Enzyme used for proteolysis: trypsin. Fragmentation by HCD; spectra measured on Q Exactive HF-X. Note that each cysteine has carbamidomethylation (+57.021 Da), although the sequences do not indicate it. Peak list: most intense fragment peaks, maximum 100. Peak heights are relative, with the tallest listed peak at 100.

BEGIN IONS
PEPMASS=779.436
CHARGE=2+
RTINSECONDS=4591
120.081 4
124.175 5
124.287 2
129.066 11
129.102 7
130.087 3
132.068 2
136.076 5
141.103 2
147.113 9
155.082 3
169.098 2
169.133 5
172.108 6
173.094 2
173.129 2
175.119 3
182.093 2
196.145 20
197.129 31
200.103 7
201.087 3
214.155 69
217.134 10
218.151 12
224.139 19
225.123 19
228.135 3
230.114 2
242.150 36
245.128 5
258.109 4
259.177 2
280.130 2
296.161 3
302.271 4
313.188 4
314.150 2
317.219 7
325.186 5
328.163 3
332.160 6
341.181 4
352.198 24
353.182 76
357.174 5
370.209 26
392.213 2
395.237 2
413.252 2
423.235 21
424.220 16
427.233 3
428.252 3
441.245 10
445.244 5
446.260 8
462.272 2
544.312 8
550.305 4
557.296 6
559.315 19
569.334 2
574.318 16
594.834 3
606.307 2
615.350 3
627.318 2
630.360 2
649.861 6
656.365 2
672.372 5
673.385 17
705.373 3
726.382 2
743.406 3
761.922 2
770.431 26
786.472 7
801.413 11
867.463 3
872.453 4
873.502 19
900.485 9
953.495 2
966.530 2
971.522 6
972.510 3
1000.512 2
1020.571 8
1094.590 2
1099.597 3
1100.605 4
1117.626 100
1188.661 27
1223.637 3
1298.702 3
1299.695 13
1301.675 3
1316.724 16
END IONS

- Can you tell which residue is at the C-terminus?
  Lysine, symbol K.

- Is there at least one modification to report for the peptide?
  No, nothing to report.

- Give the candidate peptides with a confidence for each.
  QIQAPFSLVQEVAK [0.99]

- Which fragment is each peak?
  147.11 y1 | 218.15 y2 | 317.22 y3 | 446.26 y4 | 574.32 y5 | 673.39 y6 | 786.47 y7 | 873.50 y8 | 1020.57 y9 | 1117.63 y10 | 559.32 y10++ | 1188.66 y11 | 594.83 y11++ | 1316.72 y12 | 242.15 b2 | 370.21 b3 | 441.25 b4 | 129.10 y1-H2O | 130.09 y1-NH3 | 428.25 y4-H2O | 557.30 y5-NH3 | 656.37 y6-NH3 | 1100.61 y10-NH3 | 1298.70 y12-H2O | 1299.70 y12-NH3 | 649.86 y12-H2O++ | 224.14 b2-H2O | 225.12 b2-NH3 | 352.20 b3-H2O | 353.18 b3-NH3 | 423.24 b4-H2O | 424.22 b4-NH3 | 867.46 b8-H2O | 1094.59 b10-H2O | 1223.64 b11-H2O | 214.16 a2 | 413.25 a4 | 770.43 parent-H2O++ | 141.10 internal AP-CO | 169.10 internal AP | 172.11 internal QA-CO | 200.10 internal QA | 217.13 internal PF-CO | 228.14 internal VQ | 230.11 internal QE-CO | 245.13 internal PF | 258.11 internal QE | 313.19 internal IQA | 314.15 internal PFS-H2O | 332.16 internal PFS | 357.17 internal VQE | 445.24 internal PFSL | 544.31 internal PFSLV | 672.37 internal PFSLVQ | 120.08 Imm-F

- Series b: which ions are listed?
  b2, b3 and b4.

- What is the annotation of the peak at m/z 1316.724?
  You are looking at y12 at m/z 1316.724, which corresponds to the last 12 residues (QAPFSLVQEVAK), charge 1+.